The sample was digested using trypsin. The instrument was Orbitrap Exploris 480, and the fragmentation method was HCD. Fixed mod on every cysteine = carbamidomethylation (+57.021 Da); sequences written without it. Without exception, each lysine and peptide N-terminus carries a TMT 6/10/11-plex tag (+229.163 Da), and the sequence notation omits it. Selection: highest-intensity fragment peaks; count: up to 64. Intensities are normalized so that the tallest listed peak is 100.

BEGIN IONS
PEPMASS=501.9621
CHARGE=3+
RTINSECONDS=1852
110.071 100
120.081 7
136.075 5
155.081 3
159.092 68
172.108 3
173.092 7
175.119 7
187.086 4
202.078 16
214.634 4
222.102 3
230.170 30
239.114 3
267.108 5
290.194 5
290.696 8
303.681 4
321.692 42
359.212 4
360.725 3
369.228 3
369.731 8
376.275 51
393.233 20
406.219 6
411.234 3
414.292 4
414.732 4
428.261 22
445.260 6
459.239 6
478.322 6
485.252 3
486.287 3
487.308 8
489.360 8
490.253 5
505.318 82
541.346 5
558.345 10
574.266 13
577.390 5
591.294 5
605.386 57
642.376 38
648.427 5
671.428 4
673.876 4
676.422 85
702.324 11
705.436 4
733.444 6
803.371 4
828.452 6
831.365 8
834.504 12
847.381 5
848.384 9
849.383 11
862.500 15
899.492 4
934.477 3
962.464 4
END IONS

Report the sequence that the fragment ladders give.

The uncharged mass of the precursor at m/z 501.9621 (3+) is 1502.864 Da.

y series, reading in from the C-terminus, initial value water plus a proton (19.018):
y1 376.275: +357.257 = K(+229.16)
y2 505.318: +129.043 = E
y3 642.376: +137.058 = H
y4 828.452: +186.076 = W
y5 899.492: +71.040 = A
Step from the final y ion to the whole peptide (MH+): 604.38 = an unassigned stretch

Reading from the N-terminal end, the b series starts at a proton (1.007):
b1 393.233: +392.226 = Y with the terminal +229.16
b3 605.386: +212.153 = a gap that fits L/I + V (order open)
b4 676.422: +71.036 = A
b5 862.500: +186.078 = W
The whole peptide (MH+ - H2O) lies 623.36 above the last b ion, matching an unassigned stretch

Result: Y(212.153 Da)AWHEK, incomplete where a mass is shown.

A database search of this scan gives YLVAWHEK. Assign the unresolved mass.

LV weighs 212.152, for the gap of 212.153.
Whole peptide: calculated 1502.865 Da, measured 1502.864.

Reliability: 0.99
Peak labels:
| m/z | ion |
|---|---|
| 110.07 | imm(H) |
| 676.42 | b(4) |
| 505.32 | y(2) |
| 159.09 | imm(W) |
| 605.39 | b(3) |
| 376.28 | y(1) |
| 321.69 | y(3)^2+ |
| 642.38 | y(3) |
| 230.17 | cleaved tag |
| 393.23 | b(1) |
| 862.50 | b(5) |
| 834.50 | a(5) |
| 487.31 | y(2)-H2O |
| 406.22 | y(4)-NH3^2+ |
| 828.45 | y(4) |
| 478.32 | a(2) |
| 577.39 | a(3) |
| 267.11 | internal HE |
| 648.43 | a(4) |
| 136.08 | imm(Y) |
| 414.73 | y(4)^2+ |
| 899.49 | y(5) |
| 239.11 | internal HE-CO |